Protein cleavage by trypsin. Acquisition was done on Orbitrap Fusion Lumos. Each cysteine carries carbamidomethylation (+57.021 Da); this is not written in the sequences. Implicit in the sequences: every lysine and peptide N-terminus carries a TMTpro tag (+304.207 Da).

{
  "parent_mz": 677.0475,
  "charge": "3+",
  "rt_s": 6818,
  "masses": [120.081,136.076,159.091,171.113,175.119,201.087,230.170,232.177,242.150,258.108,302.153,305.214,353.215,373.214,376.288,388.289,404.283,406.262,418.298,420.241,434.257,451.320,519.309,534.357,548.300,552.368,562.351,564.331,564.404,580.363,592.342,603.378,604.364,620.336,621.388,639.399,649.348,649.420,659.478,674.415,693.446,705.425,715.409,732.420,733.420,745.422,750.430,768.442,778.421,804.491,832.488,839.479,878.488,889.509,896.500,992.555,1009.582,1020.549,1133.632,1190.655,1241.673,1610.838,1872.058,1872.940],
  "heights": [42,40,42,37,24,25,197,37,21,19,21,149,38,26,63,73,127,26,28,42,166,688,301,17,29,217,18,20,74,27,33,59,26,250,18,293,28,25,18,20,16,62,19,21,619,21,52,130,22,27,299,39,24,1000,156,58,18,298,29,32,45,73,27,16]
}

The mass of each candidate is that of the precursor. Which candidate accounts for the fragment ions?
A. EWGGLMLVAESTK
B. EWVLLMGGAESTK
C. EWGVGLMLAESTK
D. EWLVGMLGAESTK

D fits best.

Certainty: high, 99%
Peak labels:
889.509 b5
451.320 y1
733.420 b3
832.488 b4
1020.549 b6
639.399 y3
620.336 b2
552.368 y2
434.257 b1
896.500 y6
305.214 whole tag
768.442 y4
705.425 a3
992.555 y7-NH3
750.430 y4-H2O
159.091 imm(W)
420.241 y5++
839.479 y5
171.113 internal-LG
592.342 a2
1190.655 b8
1133.632 b7
804.491 a4
406.262 a1
201.087 internal-AE
878.488 y6-H2O
302.153 internal-GML
242.150 internal-LGA
715.409 b3-H2O
258.108 internal-GAE
621.388 y3-H2O
1009.582 y7
534.357 y2-H2O